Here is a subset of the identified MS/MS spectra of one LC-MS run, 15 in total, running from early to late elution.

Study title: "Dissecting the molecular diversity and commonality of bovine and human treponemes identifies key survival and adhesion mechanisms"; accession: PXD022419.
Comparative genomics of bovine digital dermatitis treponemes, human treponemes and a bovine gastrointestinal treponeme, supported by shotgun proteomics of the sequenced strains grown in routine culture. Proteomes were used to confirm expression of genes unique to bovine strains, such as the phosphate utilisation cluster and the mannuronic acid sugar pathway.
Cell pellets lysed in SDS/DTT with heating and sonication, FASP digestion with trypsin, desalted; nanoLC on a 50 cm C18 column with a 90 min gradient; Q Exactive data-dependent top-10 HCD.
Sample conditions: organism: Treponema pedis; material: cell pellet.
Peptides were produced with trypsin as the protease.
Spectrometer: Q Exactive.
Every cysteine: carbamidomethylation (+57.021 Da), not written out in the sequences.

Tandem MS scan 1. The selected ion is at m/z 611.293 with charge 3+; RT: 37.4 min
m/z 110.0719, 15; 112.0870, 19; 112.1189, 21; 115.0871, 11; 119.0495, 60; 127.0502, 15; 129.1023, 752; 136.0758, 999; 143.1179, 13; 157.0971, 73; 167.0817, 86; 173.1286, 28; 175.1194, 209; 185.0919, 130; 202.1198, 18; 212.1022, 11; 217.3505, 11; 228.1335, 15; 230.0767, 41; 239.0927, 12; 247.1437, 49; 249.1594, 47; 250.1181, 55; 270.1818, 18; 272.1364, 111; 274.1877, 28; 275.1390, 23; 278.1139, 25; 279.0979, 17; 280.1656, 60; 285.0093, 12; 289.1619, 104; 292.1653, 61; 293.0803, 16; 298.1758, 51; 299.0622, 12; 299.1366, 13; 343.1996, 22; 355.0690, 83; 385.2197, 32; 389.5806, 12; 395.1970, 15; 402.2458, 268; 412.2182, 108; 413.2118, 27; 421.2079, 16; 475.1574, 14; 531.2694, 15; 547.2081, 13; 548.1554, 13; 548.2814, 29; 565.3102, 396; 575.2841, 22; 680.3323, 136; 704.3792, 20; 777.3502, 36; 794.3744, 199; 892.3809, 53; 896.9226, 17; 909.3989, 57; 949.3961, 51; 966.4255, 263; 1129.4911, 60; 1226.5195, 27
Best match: YKPSINYGDNDYLNR - 98%
Backbone bonds with an ion: 10 of 14; Protein match: Oligoendopeptidase F (TPE_0617, S5ZYI4); Neutral mass: 1830.857 Da
Annotated peaks:
Imm-Y: 136.08
y4: 565.31
y3: 402.25
y8: 966.43
y1: 175.12
y6: 794.37
y5: 680.33
int PS: 185.09
y2-NH3: 272.14
int PSIN: 412.22
y2: 289.16
int PS-H2O: 167.08
int PS-CO: 157.10
b2: 292.17
int PSI-H2O: 280.17
y9: 1129.49
y7: 909.40
int NY-CO: 250.12
y7-NH3: 892.38
y8-NH3: 949.40
int PSI: 298.18
int DN: 230.08
y6-NH3: 777.35
y3-NH3: 385.22
y4-NH3: 548.28
y10-NH3: 1226.52
int NY: 278.11
b2-NH3: 275.14
int PSINY: 575.28
Imm-R-NH3: 112.09
int DY: 279.10
int IN: 228.13

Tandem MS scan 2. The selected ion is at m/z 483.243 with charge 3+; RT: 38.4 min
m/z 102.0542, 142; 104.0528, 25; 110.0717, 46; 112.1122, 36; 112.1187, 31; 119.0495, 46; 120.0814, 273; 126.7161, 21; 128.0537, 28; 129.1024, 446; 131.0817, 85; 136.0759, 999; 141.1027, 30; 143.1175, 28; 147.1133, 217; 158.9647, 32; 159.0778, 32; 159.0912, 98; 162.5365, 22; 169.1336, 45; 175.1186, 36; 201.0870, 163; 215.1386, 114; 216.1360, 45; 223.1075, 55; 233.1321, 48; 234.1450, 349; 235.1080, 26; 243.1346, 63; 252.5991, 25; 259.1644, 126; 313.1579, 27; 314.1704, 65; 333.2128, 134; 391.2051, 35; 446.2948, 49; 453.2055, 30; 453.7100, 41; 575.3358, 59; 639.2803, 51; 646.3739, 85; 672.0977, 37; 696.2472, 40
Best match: YKEMSYAELVSK - 99%
Backbone bonds with an ion: 7 of 11; Protein match: Large ribosomal subunit protein uL29 (rpmC, S6A262); Neutral mass: 1446.707 Da
Annotated peaks:
Imm-Y: 136.08
y1-H2O: 129.10
y2: 234.15
y1: 147.11
int AE: 201.09
Imm-E: 102.05
y3: 333.21
y4-NH3 2+: 215.14
y6: 646.37
int AEL: 314.17
int EL: 243.13
y5: 575.34
b5: 639.28
y4: 446.29
y2-H2O: 216.14
int YA: 235.11
Imm-M: 104.05

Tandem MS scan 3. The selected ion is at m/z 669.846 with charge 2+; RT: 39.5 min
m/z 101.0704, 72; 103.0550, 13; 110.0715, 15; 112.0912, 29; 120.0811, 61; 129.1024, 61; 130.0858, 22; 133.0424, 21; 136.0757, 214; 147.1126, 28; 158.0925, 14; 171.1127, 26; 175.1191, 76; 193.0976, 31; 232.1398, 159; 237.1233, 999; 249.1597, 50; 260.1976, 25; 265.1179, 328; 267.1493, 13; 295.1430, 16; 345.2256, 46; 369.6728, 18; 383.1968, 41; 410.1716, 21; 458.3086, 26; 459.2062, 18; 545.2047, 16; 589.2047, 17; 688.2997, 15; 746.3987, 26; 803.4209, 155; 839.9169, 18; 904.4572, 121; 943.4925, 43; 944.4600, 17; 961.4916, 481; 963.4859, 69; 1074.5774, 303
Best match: TYIGTGCQIIGR - 99%
Backbone bonds with an ion: 9 of 11; Protein match: Uncharacterized protein (TPE_1749, S6A0K1); Neutral mass: 1337.677 Da
Annotated peaks:
a2: 237.12
y9: 961.49
b2: 265.12
y10: 1074.58
Imm-Y: 136.08
y2: 232.14
y7: 803.42
y8: 904.46
y1: 175.12
Imm-Q: 101.07
y3: 345.23
y9-H2O: 943.49
y4: 458.31
int IG: 171.11
y6: 746.40
Imm-C(cam): 133.04
int GCQI: 459.21
y9-NH3: 944.46
y1-NH3: 158.09

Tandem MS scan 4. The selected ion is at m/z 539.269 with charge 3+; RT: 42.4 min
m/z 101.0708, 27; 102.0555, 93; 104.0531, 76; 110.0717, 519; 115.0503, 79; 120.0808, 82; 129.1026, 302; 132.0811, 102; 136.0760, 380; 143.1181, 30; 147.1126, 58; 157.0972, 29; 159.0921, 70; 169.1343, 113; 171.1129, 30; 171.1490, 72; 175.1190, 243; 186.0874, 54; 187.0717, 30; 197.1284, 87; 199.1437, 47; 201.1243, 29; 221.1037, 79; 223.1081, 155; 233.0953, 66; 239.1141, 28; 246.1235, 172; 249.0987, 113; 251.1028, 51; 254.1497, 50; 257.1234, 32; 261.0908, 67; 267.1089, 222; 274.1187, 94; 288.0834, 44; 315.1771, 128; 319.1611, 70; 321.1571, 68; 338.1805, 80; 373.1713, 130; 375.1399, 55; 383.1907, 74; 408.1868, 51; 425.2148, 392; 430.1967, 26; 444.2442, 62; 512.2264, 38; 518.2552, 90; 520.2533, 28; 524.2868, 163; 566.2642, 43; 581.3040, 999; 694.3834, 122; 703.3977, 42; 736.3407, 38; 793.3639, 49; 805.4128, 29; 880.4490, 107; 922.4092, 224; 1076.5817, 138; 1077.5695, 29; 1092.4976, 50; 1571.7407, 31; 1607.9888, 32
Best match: SWEHPVGEIGVSYR - 99%
Backbone bonds with an ion: 10 of 13; Protein match: Ferredoxin like protein (TPE_1240, S5ZU79); Neutral mass: 1614.785 Da
Annotated peaks:
y5: 581.30
Imm-H: 110.07
y3: 425.21
Imm-Y: 136.08
int VG-CO: 129.10
y1: 175.12
b8: 922.41
int EH: 267.11
a2: 246.12
y4: 524.29
int SY-CO: 223.11
y10: 1076.58
y6: 694.38
int PV-CO: 169.13
int EH-H2O: 249.10
y8: 880.45
b2: 274.12
Imm-E: 102.06
b9 2+: 518.26
int PV: 197.13
y2: 338.18
int PVGE: 383.19
Imm-W: 159.09
y2-NH3: 321.16
int SY: 251.10
y3-NH3: 408.19
int PVG: 254.15
b10: 1092.50
b7: 793.36
b6: 736.34
int IG-CO: 143.12
int IG: 171.11
int GE: 187.07
y7-H2O: 805.41
int VG: 157.10
int EH-CO: 239.11

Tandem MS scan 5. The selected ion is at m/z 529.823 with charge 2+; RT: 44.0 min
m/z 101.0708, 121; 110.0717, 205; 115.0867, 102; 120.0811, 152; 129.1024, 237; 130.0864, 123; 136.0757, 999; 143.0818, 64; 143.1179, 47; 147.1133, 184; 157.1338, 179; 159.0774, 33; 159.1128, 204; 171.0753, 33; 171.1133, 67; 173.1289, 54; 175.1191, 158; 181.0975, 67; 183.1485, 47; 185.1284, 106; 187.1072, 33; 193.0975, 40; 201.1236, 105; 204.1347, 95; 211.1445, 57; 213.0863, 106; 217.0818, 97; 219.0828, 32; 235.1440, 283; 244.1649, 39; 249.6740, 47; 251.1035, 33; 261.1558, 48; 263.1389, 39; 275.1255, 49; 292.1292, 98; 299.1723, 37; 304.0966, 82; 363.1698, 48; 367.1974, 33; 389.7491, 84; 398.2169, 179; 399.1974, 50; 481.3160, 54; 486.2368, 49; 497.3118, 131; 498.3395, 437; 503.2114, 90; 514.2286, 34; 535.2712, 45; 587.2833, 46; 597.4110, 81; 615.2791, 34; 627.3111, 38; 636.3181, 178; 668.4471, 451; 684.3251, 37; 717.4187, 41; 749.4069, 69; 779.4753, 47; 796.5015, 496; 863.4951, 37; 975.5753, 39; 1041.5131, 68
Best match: VYQAVPLLR - 99%
Backbone bonds with an ion: 5 of 8; Protein match: MFS transporter (TPE_0670, S6A323); Neutral mass: 1057.631 Da
Annotated peaks:
Imm-Y: 136.08
y7: 796.50
y6: 668.45
y4: 498.34
a2: 235.14
y1: 175.12
Imm-Q: 101.07
int YQ: 292.13
y5: 597.41
int AV: 171.11
int PL: 211.14
y4-NH3: 481.32
int PL-CO: 183.15
int AV-CO: 143.12
y7-NH3: 779.48
y4 2+: 249.67
b2: 263.14
int QAV: 299.17
Probably co-isolated: TPDMGILIITHHNK/3 at m/z 530.62, with y1 147.11, y2 261.16, y3 398.22, y4 535.27, b6 615.28, y5 636.32, y6 749.41, y8 975.58

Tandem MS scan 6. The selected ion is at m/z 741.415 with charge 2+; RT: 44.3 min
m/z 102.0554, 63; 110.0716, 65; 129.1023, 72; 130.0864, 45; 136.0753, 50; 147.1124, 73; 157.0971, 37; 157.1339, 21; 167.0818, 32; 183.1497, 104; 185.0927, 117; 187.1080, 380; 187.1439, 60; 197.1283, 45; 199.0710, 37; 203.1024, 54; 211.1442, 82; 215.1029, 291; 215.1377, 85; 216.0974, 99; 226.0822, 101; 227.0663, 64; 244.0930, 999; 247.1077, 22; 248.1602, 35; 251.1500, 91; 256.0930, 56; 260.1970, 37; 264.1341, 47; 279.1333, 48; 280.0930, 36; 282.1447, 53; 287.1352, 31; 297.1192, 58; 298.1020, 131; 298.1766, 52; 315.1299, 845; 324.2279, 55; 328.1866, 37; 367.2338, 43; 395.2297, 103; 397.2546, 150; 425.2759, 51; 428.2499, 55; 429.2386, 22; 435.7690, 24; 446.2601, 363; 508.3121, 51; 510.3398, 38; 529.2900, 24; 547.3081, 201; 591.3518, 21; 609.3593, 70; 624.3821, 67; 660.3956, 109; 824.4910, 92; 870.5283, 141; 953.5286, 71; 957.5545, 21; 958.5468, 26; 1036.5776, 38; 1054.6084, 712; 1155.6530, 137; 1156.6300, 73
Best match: NEALPSPIITPTTK - 99%
Backbone bonds with an ion: 10 of 13; Protein match: Phosphoribosylaminoimidazole-succinocarboxamide synthase (purC, S6A952); Neutral mass: 1480.815 Da
Annotated peaks:
b2: 244.09
b3: 315.13
y10: 1054.61
y4: 446.26
y5: 547.31
y8: 870.53
b3-NH3: 298.10
int PS: 185.09
y6: 660.40
int LP-CO: 183.15
int LPSP: 395.23
b2-H2O: 226.08
a2: 216.10
int IT: 215.14
int LP: 211.14
y1: 147.11
y1-H2O: 129.10
int PSPIIT: 609.36
b2-NH3: 227.07
Imm-E: 102.06
int IT-CO: 187.14
b3-H2O: 297.12
y4-H2O: 428.25
int PII: 324.23
int TT: 203.10
int PSP: 282.14
int LPS: 298.18
int PIIT: 425.28
int PSPII: 508.31
int PSP-H2O: 264.13
int IT-H2O: 197.13
y1-NH3: 130.09
b10: 1036.58
int PS-CO: 157.10
y2: 248.16
int PS-H2O: 167.08
a3: 287.14
y8 2+: 435.77
y4-NH3: 429.24
y9: 957.55
Probably co-isolated: DVITTETVNLHLK/2 at m/z 741.91, with b2 215.10, y2 260.20, b3 328.19, y3 397.25, y4 510.34, y5 624.38

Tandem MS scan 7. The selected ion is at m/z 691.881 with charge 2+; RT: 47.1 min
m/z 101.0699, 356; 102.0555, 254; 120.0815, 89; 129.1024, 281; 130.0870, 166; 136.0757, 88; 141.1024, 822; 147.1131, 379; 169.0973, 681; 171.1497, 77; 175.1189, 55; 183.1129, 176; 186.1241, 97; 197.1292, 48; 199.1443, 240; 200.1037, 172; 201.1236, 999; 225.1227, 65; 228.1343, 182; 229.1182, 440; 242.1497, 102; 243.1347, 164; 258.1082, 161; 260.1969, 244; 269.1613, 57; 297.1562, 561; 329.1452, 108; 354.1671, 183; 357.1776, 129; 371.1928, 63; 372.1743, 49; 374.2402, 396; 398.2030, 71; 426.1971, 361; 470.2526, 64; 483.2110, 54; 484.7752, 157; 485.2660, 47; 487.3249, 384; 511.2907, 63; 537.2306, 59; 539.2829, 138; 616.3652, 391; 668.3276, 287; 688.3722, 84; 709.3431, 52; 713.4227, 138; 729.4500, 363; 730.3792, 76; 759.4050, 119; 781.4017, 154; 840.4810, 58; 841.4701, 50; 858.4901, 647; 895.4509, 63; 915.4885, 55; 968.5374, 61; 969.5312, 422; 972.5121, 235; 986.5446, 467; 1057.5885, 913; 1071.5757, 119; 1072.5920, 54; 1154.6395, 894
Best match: VEPAQELELNLK - 99%
Backbone bonds with an ion: 10 of 11; Protein match: Citrate lyase subunit gamma (citD, S6A1G8); Neutral mass: 1381.747 Da
Annotated peaks:
a2: 201.12
y9: 1057.59
y10: 1154.64
int PA-CO: 141.10
int PA: 169.10
y7: 858.49
int PAQ: 297.16
y8: 986.54
b2: 229.12
y8-NH3: 969.53
y3: 374.24
y5: 616.37
y4: 487.32
y1: 147.11
y6: 729.45
int EPAQ: 426.20
Imm-Q: 101.07
int PAQELE: 668.33
y1-H2O: 129.10
Imm-E: 102.06
y2: 260.20
int ELE-H2O: 354.17
int LN: 228.13
int AQ: 200.10
y1-NH3: 130.09
int EL: 243.13
int QE: 258.11
y8-H2O 2+: 484.78
int PAQEL: 539.28
int ELN: 357.18
int AQE: 329.15
int EL-H2O: 225.12
int QEL: 371.19
y8-H2O: 968.54
y7-H2O: 840.48
y7-NH3: 841.47
int ELE: 372.17
y8-NH3 2+: 485.27

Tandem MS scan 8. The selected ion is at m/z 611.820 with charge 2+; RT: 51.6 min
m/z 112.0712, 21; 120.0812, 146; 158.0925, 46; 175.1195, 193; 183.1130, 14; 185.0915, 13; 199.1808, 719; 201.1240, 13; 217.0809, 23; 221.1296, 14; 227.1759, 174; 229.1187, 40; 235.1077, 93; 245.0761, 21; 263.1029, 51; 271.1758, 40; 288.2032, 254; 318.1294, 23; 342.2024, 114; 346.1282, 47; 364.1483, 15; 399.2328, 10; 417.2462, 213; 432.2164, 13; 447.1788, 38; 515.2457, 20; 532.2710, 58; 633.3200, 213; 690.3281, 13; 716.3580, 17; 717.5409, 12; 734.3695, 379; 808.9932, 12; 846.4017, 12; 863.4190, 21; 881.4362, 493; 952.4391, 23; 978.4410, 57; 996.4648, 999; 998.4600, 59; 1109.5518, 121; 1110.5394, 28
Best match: LLDFTTDEIR - 99%
Backbone bonds with an ion: 9 of 9; Protein match: Ornithine carbamoyltransferase (argF, S6A930); Neutral mass: 1221.625 Da
Annotated peaks:
y8: 996.46
a2: 199.18
y7: 881.44
y6: 734.37
y2: 288.20
y5: 633.32
y3: 417.25
y1: 175.12
b2: 227.18
Imm-F: 120.08
y9: 1109.55
b3: 342.20
int DF-CO: 235.11
y4: 532.27
int DF: 263.10
y1-NH3: 158.09
int LD: 229.12
y2-NH3: 271.18
int TD: 217.08
int TTD: 318.13
int DE: 245.08
y7-H2O: 863.42
y4-NH3: 515.25
y6-H2O: 716.36
int DFT: 364.15
int LD-CO: 201.12
y7-H2O 2+: 432.22
y3-H2O: 399.23

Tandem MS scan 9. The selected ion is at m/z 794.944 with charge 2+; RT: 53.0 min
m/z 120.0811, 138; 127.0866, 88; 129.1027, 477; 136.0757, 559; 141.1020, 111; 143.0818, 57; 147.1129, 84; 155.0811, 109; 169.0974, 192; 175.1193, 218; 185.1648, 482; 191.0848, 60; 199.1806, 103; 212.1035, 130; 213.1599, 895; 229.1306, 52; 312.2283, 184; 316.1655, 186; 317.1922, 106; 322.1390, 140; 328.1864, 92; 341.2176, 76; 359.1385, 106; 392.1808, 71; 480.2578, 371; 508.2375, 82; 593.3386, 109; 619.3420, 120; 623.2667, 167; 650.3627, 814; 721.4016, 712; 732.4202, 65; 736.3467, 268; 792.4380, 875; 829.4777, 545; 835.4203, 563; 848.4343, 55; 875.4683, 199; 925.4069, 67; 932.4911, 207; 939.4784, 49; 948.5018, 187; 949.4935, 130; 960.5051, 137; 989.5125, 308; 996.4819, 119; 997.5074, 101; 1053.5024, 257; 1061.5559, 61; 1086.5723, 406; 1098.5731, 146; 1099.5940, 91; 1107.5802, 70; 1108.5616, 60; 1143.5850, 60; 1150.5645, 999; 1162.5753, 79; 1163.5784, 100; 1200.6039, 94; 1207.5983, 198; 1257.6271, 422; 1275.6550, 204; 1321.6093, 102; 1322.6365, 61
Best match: VLTPAFMPVGTAASVK - 90%
Backbone bonds with an ion: 7 of 15; Protein match: Queuine tRNA-ribosyltransferase (tgt, S5ZUR0); Neutral mass: 1587.873 Da
Annotated peaks:
b2: 213.16
y9: 829.48
a2: 185.16
y1-H2O: 129.10
y13: 1275.66
Imm-F: 120.08
y10: 960.51
y1: 147.11
y11: 1107.58
y8: 732.42
Probably co-isolated: SEKYDLVIIGGGPGGM(ox)AAGIYAAR/3 at m/z 794.74, with y1 175.12, y3 317.19, b4 508.24, y5 593.34, b5 623.27, y6 650.36, b6 736.35, b7 835.42, b8 948.50, y10 996.48, y11 1053.50, y12 1150.56

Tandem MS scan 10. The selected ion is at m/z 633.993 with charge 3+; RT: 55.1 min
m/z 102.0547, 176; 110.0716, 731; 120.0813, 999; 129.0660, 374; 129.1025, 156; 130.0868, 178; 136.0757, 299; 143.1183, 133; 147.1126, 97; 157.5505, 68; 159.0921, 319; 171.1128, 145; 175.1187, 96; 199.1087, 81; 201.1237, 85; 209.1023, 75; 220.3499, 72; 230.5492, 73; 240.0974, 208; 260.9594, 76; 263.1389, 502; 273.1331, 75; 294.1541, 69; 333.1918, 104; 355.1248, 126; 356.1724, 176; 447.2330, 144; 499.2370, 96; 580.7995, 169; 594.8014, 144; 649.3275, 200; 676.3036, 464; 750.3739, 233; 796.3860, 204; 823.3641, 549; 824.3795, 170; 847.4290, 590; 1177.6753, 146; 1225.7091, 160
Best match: EQDLAHFLVPTTTNWK - 90%
Backbone bonds with an ion: 6 of 15; Protein match: Aminoglycoside phosphotransferase domain-containing protein (TPE_1761, S5ZVD0); Neutral mass: 1898.957 Da
Annotated peaks:
Imm-F: 120.08
Imm-H: 110.07
y7: 847.43
b7-H2O: 823.36
b6-H2O: 676.30
Imm-W: 159.09
y6: 750.37
b2-H2O: 240.10
y5: 649.33
y1-NH3: 130.09
int AHF: 356.17
a1: 102.05
y1-H2O: 129.10
int PT-CO: 171.11
y3: 447.23
b3-H2O: 355.12
y2: 333.19
y1: 147.11
int PT: 199.11
int AH: 209.10

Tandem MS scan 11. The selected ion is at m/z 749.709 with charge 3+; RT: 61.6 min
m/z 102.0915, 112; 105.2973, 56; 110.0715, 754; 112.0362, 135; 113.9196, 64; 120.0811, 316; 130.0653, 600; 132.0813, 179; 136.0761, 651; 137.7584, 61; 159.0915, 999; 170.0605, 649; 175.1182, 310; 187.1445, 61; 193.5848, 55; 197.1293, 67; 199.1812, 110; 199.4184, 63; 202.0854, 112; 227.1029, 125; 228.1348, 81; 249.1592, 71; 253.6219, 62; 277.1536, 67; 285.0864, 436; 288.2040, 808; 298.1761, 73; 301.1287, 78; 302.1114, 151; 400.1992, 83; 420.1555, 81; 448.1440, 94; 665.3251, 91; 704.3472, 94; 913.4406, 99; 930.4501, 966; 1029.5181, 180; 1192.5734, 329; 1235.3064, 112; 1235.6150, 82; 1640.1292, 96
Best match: WDYILNLHYVPETAEDLR - 90%
Backbone bonds with an ion: 8 of 17; Protein match: DUF3841 domain-containing protein (TPE_2509, S6A507); Neutral mass: 2246.105 Da
Annotated peaks:
Imm-W: 159.09
y8: 930.45
y2: 288.20
Imm-H: 110.07
Imm-Y: 136.08
y10: 1192.57
y1: 175.12
y9: 1029.52
b2: 302.11
int PE: 227.10
y8-NH3: 913.44
y6: 704.35
y11 2+: 665.33
int HYV: 400.20
int LN: 228.13
int HY: 301.13
int YI-CO: 249.16
int VP: 197.13
int YI: 277.15

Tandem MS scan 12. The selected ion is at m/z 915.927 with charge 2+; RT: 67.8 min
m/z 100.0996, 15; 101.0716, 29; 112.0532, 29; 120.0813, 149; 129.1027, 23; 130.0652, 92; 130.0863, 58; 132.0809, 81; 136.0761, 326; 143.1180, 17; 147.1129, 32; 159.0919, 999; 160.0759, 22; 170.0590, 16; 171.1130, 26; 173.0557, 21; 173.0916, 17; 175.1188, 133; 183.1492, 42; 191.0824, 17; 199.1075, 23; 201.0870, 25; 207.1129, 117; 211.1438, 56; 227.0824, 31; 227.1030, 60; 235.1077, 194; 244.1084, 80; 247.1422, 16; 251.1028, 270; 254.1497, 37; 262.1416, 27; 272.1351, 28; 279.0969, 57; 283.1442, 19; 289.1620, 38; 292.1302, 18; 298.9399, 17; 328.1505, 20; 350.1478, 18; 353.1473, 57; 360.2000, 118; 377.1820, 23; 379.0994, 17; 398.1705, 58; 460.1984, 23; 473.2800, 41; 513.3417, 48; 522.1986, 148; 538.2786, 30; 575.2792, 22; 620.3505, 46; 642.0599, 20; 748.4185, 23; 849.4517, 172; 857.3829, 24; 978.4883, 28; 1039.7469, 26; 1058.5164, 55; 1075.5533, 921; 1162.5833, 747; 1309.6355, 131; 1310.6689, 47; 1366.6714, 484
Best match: DYWGFSPETQFLANR - 99%
Backbone bonds with an ion: 13 of 14; Protein match: Peptidase S9 prolyl oligopeptidase active sitedomain-containing protein (TPE_2272, S6A4T1); Neutral mass: 1829.839 Da
Annotated peaks:
Imm-W: 159.09
y9: 1075.55
y10: 1162.58
y12: 1366.67
Imm-Y: 136.08
a2: 251.10
int FS: 235.11
y7: 849.45
Imm-F: 120.08
b4: 522.20
y1: 175.12
y11: 1309.64
y3: 360.20
int FS-CO: 207.11
int WG: 244.11
int PE: 227.10
b2: 279.10
y9-NH3: 1058.52
y5: 620.35
y4: 473.28
y2: 289.16
y9 2+: 538.28
Imm-Q: 101.07
y2-NH3: 272.14
y8: 978.49
int PE-CO: 199.11
int TQF: 377.18
y6: 748.42
int PET: 328.15
int YW: 350.15
int GFS: 292.13

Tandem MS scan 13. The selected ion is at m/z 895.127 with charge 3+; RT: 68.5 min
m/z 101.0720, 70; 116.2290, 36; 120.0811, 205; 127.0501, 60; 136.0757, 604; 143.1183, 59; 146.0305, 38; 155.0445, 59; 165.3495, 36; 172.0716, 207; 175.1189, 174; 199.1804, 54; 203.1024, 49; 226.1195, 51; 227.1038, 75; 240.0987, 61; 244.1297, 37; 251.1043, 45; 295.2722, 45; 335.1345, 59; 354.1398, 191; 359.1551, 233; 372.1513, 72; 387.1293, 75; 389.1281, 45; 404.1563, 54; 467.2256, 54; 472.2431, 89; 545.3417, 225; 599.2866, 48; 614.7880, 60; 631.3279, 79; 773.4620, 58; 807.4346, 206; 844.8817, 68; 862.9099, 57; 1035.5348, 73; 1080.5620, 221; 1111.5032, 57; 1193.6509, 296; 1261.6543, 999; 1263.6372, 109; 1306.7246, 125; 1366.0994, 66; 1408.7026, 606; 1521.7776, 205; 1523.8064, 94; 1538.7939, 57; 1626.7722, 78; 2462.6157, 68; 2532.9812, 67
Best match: GNYSVGITEQIIFPEIDFDKIER - 90%
Backbone bonds with an ion: 9 of 22; Protein match: Large ribosomal subunit protein uL5 (rplE, S6A979); Neutral mass: 2682.359 Da
Annotated peaks:
y10: 1261.65
y11: 1408.70
Imm-Y: 136.08
int TEQ: 359.16
y4: 545.34
b2: 172.07
y6: 807.43
Imm-F: 120.08
y12: 1521.78
y1: 175.12
int ITEQ: 472.24
y10 2+: 631.33
int PE: 227.10
y8: 1035.53
Imm-Q: 101.07
b2-NH3: 155.04
b3: 335.13
b4-H2O: 404.16
int YS: 251.10
int DK: 244.13

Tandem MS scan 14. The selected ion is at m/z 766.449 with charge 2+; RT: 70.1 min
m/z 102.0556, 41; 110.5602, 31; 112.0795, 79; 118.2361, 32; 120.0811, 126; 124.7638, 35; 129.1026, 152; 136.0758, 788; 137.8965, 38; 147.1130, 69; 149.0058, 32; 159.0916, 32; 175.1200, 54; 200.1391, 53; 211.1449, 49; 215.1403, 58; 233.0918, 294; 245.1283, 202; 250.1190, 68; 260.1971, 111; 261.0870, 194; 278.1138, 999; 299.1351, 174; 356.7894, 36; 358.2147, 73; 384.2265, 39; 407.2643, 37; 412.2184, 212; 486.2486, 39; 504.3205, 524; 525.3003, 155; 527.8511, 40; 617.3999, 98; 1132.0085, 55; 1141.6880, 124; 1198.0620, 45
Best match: YNIPSNLILPFIK - 99%
Backbone bonds with an ion: 7 of 12; Protein match: Carboxyl-terminal protease (TPE_1680, S5ZNK7); Neutral mass: 1530.883 Da
Annotated peaks:
b2: 278.11
Imm-Y: 136.08
y4: 504.32
int NIPS: 412.22
int PF: 245.13
b2-NH3: 261.09
int PSN: 299.14
int PSNLI: 525.30
y1-H2O: 129.10
Imm-F: 120.08
y10: 1141.69
y2: 260.20
y5: 617.40
int LPF: 358.21
y1: 147.11
a2: 250.12
int IP: 211.14
y3: 407.26

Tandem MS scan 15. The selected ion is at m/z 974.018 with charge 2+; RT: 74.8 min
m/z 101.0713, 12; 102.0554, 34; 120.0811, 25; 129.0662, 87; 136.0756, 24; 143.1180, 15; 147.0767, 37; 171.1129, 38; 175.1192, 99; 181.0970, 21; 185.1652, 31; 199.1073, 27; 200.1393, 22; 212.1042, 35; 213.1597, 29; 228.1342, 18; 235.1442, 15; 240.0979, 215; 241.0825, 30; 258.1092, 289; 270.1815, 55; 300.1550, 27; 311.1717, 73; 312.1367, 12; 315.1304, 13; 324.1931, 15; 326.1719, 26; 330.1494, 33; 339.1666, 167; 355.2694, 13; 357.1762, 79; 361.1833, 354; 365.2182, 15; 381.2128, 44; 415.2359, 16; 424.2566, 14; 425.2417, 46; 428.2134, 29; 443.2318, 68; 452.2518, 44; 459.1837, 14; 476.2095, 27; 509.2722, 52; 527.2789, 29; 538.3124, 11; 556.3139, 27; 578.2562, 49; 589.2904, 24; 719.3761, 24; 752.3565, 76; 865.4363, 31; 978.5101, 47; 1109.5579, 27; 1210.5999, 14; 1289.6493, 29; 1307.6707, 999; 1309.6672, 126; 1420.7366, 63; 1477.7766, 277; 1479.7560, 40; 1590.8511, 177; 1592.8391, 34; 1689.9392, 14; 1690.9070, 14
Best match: EQVLGLPTMLIYIDGER - 99%
Backbone bonds with an ion: 14 of 16; Protein match: Thioredoxin (trxA, S5ZZK6); Neutral mass: 1946.021 Da
Annotated peaks:
y11: 1307.67
y3: 361.18
b2: 258.11
y13: 1477.78
b2-H2O: 240.10
y14: 1590.85
b3-H2O: 339.17
y1: 175.12
b3: 357.18
y6: 752.36
int LPTM: 443.23
y12: 1420.74
int VLG: 270.18
b5-H2O: 509.27
y8: 978.51
b4-H2O: 452.25
int LG: 171.11
a1: 102.06
int PTM: 330.15
int VL-CO: 185.17
y7: 865.44
b2-NH3: 241.08
b5: 527.28
y11-H2O: 1289.65
int VL: 213.16
y9: 1109.56
int PTMLI: 556.31
int PT: 199.11
y4: 476.21
y5: 589.29
Imm-Y: 136.08
int PTMLIY: 719.38
int QV-CO: 200.14
int PT-H2O: 181.10
int QV: 228.13
int LG-CO: 143.12
y10: 1210.60
y15: 1689.94
y4-NH3: 459.18
Imm-Q: 101.07
int PTM-H2O: 312.14